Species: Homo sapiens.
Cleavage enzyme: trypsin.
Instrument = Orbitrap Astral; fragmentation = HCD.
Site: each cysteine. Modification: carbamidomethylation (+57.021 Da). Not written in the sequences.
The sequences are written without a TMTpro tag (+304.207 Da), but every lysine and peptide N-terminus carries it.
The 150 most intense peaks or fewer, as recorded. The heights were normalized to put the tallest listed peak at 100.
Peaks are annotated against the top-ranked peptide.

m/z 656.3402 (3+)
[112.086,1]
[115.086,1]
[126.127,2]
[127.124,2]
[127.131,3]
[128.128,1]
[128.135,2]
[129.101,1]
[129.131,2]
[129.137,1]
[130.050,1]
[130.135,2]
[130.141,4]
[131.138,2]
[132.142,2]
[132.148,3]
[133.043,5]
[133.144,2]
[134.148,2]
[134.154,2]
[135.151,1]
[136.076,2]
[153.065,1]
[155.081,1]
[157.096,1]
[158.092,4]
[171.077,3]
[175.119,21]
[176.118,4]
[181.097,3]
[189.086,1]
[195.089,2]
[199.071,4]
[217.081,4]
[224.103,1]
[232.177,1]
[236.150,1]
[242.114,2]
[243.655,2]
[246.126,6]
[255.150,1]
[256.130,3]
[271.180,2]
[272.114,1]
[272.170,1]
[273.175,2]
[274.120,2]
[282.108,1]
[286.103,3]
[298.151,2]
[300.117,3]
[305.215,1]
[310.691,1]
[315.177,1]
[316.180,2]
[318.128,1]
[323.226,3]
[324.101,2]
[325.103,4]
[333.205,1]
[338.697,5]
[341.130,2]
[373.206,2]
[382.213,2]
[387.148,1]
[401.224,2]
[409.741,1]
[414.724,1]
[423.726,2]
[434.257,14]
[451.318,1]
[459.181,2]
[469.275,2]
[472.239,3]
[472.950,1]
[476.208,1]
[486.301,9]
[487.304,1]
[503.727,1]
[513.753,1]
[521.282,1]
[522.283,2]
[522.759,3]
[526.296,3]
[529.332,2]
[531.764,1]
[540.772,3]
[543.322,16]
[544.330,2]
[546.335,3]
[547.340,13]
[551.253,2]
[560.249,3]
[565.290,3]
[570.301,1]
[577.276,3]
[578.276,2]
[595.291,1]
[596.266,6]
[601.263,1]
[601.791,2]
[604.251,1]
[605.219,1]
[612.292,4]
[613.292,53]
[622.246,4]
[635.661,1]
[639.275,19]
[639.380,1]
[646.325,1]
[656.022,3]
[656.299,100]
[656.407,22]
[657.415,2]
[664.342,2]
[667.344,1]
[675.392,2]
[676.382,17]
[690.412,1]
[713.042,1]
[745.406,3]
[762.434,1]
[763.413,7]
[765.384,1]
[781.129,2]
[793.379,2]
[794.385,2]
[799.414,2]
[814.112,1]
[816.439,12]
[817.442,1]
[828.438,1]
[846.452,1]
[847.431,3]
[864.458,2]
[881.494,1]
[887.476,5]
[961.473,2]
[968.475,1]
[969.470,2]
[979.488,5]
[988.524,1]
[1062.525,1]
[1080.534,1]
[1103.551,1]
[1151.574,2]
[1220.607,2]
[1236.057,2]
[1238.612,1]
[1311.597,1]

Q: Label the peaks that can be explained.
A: y1 175.119; y4 486.301; y4^2 243.655; y5 543.322; y7 816.439; y8 887.476; y9 988.524; y10 1103.551; y12^2 646.325; b1 434.257; b2 547.340; b3 676.382; b4 763.413; b5 864.458; b6 979.488; b7 1080.534; b8 1151.574; b9 1311.597; y1-NH3 158.092; y2-NH3 271.180; y4-NH3 469.275; y5-NH3 526.296; y6-NH3 639.380; y7-NH3 799.414; b2-H2O 529.332; b4-H2O 745.406; b5-H2O 846.452; b6-H2O 961.473; b7-H2O 1062.525; int GPT 256.130; int EST-H2O 300.117; int EST 318.128; imm R-NH3 112.086; imm C(cam) 133.043; tag ion 305.215; tag reporter 126.127; tag reporter 127.124; tag reporter 127.131; tag reporter 128.128; tag reporter 128.135; tag reporter 129.131; tag reporter 129.137; tag reporter 130.135; tag reporter 130.141; tag reporter 131.138; tag reporter 132.142; tag reporter 132.148; tag reporter 133.144; tag reporter 134.148; tag reporter 134.154; tag reporter 135.151; y4+i 487.304; y5+i 544.330; y7+i 817.442

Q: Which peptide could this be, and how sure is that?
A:
  EIESTDTACIGPTLR - very strong, 99%

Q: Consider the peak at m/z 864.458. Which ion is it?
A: The signal at m/z 864.458 corresponds to b5, namely the first 5 residues (EIEST), charge 1+.

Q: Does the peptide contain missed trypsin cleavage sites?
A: None.